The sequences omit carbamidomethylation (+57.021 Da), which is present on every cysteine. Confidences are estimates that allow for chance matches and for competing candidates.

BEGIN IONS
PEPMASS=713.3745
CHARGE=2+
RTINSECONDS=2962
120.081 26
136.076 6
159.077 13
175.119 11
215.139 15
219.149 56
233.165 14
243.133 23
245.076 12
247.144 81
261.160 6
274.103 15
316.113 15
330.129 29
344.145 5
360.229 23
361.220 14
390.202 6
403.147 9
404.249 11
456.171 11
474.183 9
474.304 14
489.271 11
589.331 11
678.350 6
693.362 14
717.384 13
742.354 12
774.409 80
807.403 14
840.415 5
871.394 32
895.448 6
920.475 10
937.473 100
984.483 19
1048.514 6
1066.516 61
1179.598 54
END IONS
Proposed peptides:
* VFLEYGQDLSVR: high, 99%
Chemical formula: C65H100N16O20 | Monoisotopic mass: 1424.7300 Da | Error: +3.1 ppm | Explained intensity: 71% | Source protein: Sorting nexin-32 (SNX32, Q86XE0) | Taxon: Homo sapiens | Neutral mass: 1424.734 Da | Residues the ladder does not order: V1-F2, S10-V11
Annotated peaks: 120.081 [imm F] | 136.076 [imm Y] | 175.119 [y1] | 215.139 [internal LE-CO] | 219.149 [a2] | 233.165 [internal FL-CO] | 243.133 [internal LE] | 247.144 [b2] | 261.160 [internal FL] | 360.229 [b3] | 361.220 [y3] | 390.202 [internal FLE] | 474.304 [y4] | 489.271 [b4] | 589.331 [y5] | 717.384 [y6] | 774.409 [y7] | 937.473 [y8] | 1066.516 [y9] | 1179.598 [y10]

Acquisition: Origin (species): Homo sapiens. Fragmentation was carried out by HCD.